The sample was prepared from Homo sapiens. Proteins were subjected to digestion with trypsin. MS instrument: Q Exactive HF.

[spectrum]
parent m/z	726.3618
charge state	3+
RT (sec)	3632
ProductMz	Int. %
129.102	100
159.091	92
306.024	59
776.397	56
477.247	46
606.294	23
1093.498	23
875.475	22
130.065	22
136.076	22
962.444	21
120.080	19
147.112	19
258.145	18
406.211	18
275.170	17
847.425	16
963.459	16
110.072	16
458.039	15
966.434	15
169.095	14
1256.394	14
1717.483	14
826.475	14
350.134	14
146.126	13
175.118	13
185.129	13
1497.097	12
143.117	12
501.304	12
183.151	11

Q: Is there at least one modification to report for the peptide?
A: No, nothing to report.

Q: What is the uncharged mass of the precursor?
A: Using (m/z − 1.00728) × 3, the mass is 2176.064 Da.

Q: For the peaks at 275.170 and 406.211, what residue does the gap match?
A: Spacing 131.041 -> methionine (M), residue mass 131.040.

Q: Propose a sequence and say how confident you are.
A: AKTSLPAWSAAMDAGLEAMQK, 99%

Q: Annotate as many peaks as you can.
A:
y1-H2O+ 129.102
y1+ 147.112
Imm-W 159.091
internal PA 169.095
y2-NH3+ 258.145
y2+ 275.170
y3+ 406.211
y4+ 477.247
b5+ 501.304
y5+ 606.294
y7+ 776.397
y8+ 847.425
y9+ 962.444
y10+ 1093.498